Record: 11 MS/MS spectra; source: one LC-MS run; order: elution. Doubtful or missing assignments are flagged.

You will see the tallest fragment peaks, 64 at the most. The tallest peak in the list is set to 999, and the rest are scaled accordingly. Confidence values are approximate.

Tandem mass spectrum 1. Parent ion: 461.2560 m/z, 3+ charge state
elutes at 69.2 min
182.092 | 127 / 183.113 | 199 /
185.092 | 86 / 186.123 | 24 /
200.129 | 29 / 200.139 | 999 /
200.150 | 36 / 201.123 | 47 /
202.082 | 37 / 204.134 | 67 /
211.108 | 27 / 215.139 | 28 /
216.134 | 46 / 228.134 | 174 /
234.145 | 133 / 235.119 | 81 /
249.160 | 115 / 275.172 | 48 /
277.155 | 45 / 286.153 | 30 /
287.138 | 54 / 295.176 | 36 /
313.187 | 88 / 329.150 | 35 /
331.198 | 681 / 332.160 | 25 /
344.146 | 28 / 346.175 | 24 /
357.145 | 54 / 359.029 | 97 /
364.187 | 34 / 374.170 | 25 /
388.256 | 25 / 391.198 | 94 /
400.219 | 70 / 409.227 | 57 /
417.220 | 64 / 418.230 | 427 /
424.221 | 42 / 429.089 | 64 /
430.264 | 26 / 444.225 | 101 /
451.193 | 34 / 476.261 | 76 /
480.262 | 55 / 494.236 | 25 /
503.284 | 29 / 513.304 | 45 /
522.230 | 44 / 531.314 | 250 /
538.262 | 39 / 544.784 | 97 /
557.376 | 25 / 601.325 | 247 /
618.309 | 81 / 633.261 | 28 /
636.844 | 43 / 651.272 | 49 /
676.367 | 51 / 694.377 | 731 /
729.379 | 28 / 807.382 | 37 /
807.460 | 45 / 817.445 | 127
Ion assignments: nothing assigned
Leading candidate: unidentified
A peptide near this m/z would explain some peaks: NLYLSPSK (2+), giving b2 228.134, y2 234.145, y3 331.198, b3 391.198, y4 418.230, y5 531.314, y6 694.377, y7 807.460

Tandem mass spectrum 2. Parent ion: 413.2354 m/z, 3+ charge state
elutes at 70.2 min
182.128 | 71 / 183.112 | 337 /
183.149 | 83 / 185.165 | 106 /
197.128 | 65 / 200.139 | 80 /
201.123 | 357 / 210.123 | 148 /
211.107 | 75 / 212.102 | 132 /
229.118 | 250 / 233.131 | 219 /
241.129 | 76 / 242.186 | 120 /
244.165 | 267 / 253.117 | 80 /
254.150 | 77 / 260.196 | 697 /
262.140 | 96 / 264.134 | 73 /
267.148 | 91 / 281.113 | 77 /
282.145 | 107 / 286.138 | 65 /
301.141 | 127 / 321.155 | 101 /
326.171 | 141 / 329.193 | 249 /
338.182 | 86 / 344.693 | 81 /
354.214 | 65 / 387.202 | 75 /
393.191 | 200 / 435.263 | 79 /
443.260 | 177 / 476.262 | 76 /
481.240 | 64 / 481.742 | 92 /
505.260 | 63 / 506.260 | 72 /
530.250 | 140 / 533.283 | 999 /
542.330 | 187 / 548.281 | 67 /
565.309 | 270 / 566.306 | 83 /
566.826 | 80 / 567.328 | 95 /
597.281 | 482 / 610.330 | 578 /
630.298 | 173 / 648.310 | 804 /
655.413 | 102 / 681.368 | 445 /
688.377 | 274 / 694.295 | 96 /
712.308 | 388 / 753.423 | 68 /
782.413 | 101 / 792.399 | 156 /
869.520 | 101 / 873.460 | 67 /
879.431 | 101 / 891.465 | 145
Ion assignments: nothing assigned
Leading candidate: no reliable match

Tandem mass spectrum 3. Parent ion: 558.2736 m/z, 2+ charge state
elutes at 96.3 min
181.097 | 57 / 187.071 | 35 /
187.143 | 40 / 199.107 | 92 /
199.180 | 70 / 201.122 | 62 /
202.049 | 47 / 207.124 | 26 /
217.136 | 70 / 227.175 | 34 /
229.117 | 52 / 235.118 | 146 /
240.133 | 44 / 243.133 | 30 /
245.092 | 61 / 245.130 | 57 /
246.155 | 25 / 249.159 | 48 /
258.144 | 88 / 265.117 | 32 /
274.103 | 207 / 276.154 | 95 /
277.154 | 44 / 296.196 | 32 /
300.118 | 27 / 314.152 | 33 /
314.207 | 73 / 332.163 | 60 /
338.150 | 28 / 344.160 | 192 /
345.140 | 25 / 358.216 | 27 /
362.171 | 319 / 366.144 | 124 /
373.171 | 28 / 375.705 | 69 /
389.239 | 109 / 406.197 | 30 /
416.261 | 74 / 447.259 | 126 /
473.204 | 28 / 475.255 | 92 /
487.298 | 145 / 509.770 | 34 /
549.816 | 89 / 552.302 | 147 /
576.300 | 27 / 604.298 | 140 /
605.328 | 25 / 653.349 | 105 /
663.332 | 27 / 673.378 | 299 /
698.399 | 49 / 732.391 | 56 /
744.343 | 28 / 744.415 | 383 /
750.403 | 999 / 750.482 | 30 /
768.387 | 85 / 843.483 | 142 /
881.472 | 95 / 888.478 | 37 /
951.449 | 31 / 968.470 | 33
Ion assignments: nothing assigned
Leading candidate: not identified
A peptide near this m/z would explain some peaks: SGEVAWAGIAR (2+), giving y2 246.155, b3 274.103, b4 373.171, y4 416.261, y5 487.298, y6 673.378, y7 744.415, y8 843.483

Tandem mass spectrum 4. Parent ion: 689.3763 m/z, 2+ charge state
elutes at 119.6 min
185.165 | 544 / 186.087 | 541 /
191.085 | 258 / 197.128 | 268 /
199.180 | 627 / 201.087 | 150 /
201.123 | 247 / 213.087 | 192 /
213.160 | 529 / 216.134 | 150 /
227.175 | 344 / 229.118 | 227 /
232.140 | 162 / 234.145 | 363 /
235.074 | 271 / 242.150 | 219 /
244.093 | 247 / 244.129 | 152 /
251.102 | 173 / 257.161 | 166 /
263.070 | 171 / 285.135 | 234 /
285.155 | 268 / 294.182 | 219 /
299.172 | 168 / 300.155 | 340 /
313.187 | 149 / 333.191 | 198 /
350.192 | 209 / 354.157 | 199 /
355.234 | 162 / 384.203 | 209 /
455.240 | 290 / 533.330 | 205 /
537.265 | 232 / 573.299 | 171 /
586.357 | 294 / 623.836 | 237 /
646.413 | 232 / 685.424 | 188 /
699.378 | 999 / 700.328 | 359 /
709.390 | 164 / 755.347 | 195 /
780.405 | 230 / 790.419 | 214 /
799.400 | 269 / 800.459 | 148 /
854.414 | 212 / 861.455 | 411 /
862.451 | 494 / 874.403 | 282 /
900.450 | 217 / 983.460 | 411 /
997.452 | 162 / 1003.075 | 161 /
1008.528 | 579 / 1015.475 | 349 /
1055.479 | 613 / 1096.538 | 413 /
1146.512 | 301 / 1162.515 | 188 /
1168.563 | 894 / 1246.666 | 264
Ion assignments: nothing assigned
Leading candidate: unassigned

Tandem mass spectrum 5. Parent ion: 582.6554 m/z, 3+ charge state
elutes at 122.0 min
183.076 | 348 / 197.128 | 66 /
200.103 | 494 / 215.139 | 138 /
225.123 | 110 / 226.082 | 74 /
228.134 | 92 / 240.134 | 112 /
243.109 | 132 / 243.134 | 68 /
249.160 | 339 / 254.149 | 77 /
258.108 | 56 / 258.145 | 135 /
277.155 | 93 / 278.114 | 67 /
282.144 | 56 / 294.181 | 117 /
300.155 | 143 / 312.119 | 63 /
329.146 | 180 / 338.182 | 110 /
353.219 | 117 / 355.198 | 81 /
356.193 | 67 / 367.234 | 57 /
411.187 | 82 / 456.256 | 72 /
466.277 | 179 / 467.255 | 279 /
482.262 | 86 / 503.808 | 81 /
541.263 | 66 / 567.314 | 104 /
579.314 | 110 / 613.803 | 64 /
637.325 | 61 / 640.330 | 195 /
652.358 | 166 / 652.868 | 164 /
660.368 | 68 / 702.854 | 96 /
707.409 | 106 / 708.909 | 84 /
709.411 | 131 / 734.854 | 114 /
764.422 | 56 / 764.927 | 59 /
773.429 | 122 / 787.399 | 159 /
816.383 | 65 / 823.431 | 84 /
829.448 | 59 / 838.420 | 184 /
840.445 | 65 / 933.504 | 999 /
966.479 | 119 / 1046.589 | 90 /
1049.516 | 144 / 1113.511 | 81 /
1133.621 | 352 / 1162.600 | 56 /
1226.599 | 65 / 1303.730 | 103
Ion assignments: nothing assigned
Leading candidate: no confident match
A peptide near this m/z would explain some peaks: AQELGISLPEKGEVFK (3+), giving b2 200.103, y2 294.181, b3 329.146, y5 579.314, y6 707.409, y8 933.504, y9 1046.589, y10 1133.621, y12 1303.730

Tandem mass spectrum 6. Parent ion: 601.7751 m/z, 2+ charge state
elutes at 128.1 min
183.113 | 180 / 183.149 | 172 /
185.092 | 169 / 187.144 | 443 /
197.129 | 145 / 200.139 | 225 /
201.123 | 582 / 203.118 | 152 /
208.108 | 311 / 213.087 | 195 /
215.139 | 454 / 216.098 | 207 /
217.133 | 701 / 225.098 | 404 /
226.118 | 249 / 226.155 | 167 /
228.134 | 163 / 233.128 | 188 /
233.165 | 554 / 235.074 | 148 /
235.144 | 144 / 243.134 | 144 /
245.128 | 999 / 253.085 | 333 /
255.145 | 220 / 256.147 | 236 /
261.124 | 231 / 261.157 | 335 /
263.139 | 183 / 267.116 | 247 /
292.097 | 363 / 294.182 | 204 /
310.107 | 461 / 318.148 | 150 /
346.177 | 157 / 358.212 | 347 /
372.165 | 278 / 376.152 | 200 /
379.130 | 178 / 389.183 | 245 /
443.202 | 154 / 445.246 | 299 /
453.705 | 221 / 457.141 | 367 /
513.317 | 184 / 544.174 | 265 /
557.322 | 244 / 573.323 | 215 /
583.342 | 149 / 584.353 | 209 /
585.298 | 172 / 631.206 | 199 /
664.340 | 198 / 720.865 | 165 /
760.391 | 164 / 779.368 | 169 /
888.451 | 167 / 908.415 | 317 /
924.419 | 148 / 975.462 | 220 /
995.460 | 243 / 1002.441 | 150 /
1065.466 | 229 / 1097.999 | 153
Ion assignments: nothing assigned
Leading candidate: unidentified

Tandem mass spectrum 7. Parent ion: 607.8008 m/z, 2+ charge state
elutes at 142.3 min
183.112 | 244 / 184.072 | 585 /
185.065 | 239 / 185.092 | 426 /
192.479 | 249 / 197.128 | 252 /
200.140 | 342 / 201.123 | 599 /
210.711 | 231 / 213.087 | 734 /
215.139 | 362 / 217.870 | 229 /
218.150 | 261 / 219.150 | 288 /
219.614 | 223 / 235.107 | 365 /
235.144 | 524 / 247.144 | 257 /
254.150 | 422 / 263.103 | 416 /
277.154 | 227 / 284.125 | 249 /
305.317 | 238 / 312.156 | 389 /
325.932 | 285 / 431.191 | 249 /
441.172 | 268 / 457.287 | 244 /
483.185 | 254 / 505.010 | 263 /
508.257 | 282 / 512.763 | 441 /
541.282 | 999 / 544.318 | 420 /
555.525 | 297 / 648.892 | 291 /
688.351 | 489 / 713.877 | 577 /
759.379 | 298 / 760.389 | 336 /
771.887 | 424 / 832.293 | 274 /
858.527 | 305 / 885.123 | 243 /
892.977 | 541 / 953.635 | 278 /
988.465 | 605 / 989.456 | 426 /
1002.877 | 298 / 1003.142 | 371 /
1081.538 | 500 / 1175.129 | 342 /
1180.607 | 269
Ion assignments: nothing assigned
Leading candidate: unknown
A peptide near this m/z would explain some peaks: NNPDVFSLDFVVGHDEVSPGRK (4+), giving b4 441.172, y4 457.287, y5 544.318, y10 1081.538, y11 1180.607

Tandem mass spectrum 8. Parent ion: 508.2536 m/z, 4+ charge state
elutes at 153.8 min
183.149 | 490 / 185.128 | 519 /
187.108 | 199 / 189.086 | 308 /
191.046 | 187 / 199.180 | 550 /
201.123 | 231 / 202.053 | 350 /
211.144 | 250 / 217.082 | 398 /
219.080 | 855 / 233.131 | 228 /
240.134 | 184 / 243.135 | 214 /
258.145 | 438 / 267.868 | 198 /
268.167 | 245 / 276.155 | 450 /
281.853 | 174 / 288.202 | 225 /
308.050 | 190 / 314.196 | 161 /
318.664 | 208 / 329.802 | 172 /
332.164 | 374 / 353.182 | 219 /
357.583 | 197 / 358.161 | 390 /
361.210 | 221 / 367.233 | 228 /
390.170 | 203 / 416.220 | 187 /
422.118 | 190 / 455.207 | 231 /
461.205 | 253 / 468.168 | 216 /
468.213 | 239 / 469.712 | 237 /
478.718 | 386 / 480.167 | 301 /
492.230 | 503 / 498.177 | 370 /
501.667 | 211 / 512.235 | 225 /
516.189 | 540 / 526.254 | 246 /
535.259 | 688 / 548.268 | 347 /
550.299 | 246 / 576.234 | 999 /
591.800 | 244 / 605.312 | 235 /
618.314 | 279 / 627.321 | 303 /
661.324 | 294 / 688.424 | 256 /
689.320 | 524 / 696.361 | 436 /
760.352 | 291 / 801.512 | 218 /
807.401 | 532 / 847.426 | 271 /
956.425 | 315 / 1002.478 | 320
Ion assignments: nothing assigned
Leading candidate: no confident match

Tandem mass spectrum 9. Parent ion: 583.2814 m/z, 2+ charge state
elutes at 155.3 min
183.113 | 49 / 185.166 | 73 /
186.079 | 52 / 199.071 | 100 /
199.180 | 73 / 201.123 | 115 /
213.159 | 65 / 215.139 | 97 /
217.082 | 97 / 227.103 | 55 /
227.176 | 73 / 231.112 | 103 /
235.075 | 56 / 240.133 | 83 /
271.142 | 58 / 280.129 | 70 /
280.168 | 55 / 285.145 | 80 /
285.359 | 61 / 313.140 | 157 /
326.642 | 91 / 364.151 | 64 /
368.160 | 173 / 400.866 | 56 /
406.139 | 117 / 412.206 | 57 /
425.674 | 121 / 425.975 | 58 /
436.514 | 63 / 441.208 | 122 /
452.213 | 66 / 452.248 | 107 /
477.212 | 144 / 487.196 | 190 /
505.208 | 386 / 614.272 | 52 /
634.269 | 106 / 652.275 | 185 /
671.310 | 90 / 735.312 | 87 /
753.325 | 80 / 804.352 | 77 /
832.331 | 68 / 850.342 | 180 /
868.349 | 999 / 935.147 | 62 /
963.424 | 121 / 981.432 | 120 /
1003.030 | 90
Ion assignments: nothing assigned
Leading candidate: no peptide assigned

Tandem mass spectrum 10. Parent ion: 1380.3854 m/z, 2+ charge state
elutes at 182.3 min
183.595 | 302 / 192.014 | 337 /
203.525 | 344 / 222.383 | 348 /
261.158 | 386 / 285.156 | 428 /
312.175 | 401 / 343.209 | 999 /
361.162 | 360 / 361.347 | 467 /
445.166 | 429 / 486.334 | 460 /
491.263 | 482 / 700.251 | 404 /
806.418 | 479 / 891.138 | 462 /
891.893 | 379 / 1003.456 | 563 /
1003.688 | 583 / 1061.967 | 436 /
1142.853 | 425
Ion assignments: nothing assigned
Leading candidate: unknown

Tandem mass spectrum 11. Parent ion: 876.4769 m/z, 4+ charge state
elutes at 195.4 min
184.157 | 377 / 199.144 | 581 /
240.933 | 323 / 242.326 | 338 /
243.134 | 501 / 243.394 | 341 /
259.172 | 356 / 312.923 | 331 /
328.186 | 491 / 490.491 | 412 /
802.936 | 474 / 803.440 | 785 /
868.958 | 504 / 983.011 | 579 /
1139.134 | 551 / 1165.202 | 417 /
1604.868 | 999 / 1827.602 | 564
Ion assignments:
mz,ion
1604.868,y14
802.936,y14²⁺
199.144,b2
328.186,b3
803.440,y14²⁺ iso1
Leading candidate: VVEIGPGFGALTTAILEVMPSFTAIEKDRELAK - possible, 60%

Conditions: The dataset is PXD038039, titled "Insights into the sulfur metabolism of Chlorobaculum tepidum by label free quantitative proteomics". The sample was prepared from Chlorobaculum tepidum TLS. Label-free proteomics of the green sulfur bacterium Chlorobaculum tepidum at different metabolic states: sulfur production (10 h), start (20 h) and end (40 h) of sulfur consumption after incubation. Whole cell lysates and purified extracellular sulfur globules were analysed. Conditions of this sample: material: whole cell lysate; time: 40 hours post incubation. Digested with trypsin. Fragmentation = HCD.